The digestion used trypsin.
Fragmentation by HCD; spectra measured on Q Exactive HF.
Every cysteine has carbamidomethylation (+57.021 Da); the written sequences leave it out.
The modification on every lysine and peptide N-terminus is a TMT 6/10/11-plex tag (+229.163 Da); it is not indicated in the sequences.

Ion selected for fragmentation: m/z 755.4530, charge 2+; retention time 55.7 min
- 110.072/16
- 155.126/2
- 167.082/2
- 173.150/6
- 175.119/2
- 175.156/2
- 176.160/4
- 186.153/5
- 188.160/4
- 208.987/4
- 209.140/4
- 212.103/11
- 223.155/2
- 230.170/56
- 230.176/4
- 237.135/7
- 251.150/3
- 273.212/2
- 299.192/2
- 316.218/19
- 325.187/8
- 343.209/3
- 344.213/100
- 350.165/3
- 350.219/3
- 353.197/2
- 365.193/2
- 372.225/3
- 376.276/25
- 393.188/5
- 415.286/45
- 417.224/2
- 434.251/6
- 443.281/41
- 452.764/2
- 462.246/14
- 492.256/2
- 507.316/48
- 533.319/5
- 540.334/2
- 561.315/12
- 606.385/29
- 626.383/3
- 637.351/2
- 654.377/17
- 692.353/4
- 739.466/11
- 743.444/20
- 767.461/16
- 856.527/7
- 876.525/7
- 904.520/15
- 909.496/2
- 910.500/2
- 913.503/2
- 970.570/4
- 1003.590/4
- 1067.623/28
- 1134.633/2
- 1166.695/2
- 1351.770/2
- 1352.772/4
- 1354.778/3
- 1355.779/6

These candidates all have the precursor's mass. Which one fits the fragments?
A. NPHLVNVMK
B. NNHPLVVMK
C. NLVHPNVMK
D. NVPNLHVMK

NVPNLHVMK (D). Matched b and y ions by option: 9 for A, 9 for B, 9 for C and 18 for D.

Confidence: secure, 99%
Explained peaks:
H immonium	110.072
internal HV-CO	209.140
internal PN	212.103
internal LH-CO	223.155
whole tag	230.170
internal HV	237.135
internal LH	251.150
a(1)+	316.218
internal PNL	325.187
b(1)+	344.213
internal LHV	350.219
internal NLH	365.193
y(4)++	372.225
y(1)+	376.276
a(2)+	415.286
b(2)+	443.281
b(6)++	452.764
internal PNLH	462.246
y(2)+	507.316
b(3)+	540.334
internal PNLHV	561.315
y(3)+	606.385
a(4)+	626.383
b(4)-NH3+	637.351
b(4)+	654.377
internal PNLHVM	692.353
a(5)+	739.466
y(4)+	743.444
b(5)+	767.461
y(5)+	856.527
a(6)+	876.525
b(6)+	904.520
y(6)+	970.570
b(7)+	1003.590
y(7)+	1067.623
b(8)+	1134.633
y(8)+	1166.695